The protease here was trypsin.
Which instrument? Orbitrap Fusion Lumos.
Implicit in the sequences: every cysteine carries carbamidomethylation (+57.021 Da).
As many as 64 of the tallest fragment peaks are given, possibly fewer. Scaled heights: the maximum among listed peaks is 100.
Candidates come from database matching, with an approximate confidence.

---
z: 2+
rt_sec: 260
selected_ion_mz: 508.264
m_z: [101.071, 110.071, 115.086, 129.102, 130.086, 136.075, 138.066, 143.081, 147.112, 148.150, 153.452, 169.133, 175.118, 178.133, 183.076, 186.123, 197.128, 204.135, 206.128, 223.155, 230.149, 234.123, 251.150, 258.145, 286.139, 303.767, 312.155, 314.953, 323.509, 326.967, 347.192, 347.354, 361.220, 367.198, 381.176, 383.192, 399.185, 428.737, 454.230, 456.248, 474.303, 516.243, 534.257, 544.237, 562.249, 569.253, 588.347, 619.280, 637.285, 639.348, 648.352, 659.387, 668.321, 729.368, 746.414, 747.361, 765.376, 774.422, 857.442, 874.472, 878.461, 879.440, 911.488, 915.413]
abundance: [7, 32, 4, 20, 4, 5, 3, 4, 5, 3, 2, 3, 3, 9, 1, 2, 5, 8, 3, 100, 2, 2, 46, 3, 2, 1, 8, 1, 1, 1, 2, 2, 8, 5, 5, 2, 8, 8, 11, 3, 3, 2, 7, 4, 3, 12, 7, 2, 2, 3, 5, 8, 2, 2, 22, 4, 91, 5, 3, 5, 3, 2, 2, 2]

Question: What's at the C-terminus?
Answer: Lysine, symbol K.

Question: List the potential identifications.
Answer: HIPVDSYGK
Assignment confidence: confident

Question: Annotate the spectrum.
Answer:
147.112: y1
204.135: y2
367.198: y3
454.230: y4
569.253: y5
668.321: y6
765.376: y7
383.192: y7 2+
878.461: y8
251.150: b2
129.102: y1-H2O
130.086: y1-NH3
186.123: y2-H2O
747.361: y7-H2O
223.155: a2
169.133: int(PV-CO)
197.128: int(PV)
312.155: int(PVD)
399.185: int(PVDS)
562.249: int(PVDSY)
110.071: immonium H
136.075: immonium Y

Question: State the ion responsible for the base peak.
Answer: That peak, m/z 223.155, is a2: the first 2 residues (HI), charge 1+, minus CO.

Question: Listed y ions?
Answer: y1, y2, y3, y4, y5, y6, y7 and y8.

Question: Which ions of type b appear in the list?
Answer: b2.